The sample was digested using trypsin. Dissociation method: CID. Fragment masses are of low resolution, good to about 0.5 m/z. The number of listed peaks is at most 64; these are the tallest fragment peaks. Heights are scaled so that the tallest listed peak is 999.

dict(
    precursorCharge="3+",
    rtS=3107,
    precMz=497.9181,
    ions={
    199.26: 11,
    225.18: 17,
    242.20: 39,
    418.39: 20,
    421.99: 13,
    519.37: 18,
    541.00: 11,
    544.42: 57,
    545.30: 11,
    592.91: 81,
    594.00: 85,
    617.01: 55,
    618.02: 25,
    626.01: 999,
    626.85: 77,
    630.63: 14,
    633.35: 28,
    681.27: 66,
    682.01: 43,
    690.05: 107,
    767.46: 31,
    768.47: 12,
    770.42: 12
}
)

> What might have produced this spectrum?
IQYM(ox)GIHNTSVGR [99%]

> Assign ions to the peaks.
mz,ion
242.20,b2
519.37,y5
544.42,y10^2
617.01,y11-H2O^2
626.01,y11^2
633.35,y6
690.05,y12^2
770.42,y7

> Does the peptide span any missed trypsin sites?
None present.

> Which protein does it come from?
Thioredoxin peroxidase (AZI86_04520, A0A150WQ50, Bdellovibrio bacteriovorus), residues 132 to 144 (not unique: other genes encoding it, 1).

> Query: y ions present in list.
y5, y6, y7, y10, y11 and y12.

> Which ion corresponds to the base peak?
The signal at m/z 626.01 is annotated y11^2: the last 11 residues (YMGIHNTSVGR), charge 2+.